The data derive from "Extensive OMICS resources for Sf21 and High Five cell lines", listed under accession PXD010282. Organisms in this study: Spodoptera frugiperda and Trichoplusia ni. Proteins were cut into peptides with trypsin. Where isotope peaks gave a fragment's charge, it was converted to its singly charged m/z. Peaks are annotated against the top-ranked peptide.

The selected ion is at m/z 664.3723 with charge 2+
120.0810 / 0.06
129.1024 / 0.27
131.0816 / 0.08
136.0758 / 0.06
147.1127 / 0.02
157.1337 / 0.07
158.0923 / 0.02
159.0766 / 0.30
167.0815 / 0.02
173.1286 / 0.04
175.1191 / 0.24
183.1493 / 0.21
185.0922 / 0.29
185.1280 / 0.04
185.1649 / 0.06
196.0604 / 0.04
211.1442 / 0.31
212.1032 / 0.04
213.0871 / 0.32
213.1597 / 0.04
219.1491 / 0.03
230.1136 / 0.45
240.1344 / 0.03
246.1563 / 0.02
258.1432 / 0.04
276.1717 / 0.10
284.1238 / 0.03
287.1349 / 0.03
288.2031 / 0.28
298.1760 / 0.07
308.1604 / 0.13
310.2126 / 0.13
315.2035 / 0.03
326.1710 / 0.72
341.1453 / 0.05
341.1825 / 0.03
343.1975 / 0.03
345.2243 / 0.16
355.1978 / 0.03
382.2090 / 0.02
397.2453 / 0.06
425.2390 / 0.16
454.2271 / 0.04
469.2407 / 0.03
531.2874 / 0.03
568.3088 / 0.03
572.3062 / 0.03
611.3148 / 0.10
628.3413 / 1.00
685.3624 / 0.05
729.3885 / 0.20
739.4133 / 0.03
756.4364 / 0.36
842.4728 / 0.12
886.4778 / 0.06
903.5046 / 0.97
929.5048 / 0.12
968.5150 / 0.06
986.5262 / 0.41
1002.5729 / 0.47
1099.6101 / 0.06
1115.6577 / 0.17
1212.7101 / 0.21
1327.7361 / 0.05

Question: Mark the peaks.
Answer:
120.08  immonium F
158.09  y1-NH3
175.12  y1
183.15  internal PL-CO
185.09  a2
185.16  internal LV-CO
211.14  internal PL
212.10  internal PN
213.09  b2
213.16  internal LV
276.17  internal FK
288.20  y2
298.18  a3
308.16  b3-H2O
310.21  internal PLV
326.17  b3
341.15  internal PNE
397.25  a4
425.24  b4
454.23  internal PNEL
469.24  internal KPNE
531.29  y4
568.31  b10-H2O++
572.31  b5
611.31  y5-NH3
628.34  y5
739.41  y6-NH3
756.44  y6
886.48  y7-NH3
903.50  y7
1002.57  y8
1115.66  y9
1212.71  y10
1327.74  precursor

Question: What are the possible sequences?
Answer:
1. DPLVFKPNELR: almost certain, 99%

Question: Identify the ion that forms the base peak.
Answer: m/z 628.3413 is y5: the last 5 residues (PNELR), charge 1+.

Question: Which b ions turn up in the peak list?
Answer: b2, b3, b4 and b5.

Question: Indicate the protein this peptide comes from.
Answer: Transcription elongation factor SPT5 (LOC118273716, A0A2H1V6P2, Spodoptera frugiperda), residues 519 to 529 (other genes whose proteins hold it: 1).

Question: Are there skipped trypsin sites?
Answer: No, none.